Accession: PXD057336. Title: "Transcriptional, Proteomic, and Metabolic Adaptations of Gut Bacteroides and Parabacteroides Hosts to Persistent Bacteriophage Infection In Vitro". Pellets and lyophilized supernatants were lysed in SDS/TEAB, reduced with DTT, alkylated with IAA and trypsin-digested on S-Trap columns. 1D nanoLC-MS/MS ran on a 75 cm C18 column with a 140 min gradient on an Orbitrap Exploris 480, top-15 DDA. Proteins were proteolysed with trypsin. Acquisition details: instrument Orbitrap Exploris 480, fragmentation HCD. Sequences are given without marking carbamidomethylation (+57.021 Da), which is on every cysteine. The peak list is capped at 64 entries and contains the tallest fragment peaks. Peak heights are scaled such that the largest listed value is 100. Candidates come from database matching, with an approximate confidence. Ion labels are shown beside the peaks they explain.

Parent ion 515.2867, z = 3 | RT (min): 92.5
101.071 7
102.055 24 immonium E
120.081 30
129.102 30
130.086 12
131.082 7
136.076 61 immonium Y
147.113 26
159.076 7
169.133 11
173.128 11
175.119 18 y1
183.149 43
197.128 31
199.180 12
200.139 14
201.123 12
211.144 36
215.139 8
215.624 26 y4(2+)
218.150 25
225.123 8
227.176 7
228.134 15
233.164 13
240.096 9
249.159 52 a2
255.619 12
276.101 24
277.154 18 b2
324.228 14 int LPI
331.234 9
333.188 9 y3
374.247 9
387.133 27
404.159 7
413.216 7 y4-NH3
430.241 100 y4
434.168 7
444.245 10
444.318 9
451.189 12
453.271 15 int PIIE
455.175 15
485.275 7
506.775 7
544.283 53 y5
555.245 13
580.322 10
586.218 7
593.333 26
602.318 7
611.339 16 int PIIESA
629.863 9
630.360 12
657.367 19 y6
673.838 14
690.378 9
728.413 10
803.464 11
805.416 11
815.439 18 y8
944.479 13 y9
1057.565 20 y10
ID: YLPIIESALNPSAR
Confidence: near certain
Theoretical neutral mass: 1542.8406 Da
Precursor error: -1.5 ppm
Explained intensity: 42%
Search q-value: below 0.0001
Precursor neutral mass: 1542.838 Da
Order taken from the database: Y1-L2, P3-I4, S7-A8, S12-A13